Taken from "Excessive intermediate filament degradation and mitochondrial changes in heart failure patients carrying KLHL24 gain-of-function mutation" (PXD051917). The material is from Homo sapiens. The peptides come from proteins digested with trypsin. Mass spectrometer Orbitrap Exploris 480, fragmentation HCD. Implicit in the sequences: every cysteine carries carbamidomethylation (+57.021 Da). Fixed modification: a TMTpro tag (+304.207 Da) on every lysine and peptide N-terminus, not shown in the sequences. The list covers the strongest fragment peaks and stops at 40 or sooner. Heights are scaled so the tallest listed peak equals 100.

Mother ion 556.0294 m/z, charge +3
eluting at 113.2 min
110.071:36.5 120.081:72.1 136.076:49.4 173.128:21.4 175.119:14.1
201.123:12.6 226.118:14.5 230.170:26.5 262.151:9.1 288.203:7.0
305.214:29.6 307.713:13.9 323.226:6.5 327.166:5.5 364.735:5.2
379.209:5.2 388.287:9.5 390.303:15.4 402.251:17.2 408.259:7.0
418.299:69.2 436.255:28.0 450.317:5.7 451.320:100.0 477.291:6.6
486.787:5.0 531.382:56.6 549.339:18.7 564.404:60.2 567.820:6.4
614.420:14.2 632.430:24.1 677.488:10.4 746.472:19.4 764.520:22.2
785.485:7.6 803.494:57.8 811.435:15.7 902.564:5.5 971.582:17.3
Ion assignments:
173.128,internal-SL-CO
201.123,internal-SL
305.214,intact tag
390.303,a1+
418.299,b1+
451.320,y1+
531.382,b2+
564.404,y2+
614.420,b3-H2O+
632.430,b3+
677.488,y3+
746.472,b4+
764.520,y4+
785.485,b5-H2O+
803.494,b5+
902.564,b6+
971.582,b7-H2O+
Best match: IITNGVSLLK
Est. probability: 0.99
Chemical formula: C64[13C]14H138N14[15N]4O20 | Calculated mass: 1665.0686 Da | Matched intensity: 59% | Backbone bonds with an ion: 9 of 9 | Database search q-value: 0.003 | Specificity: one end was not made by the enzyme | Residues whose order the peaks leave open: none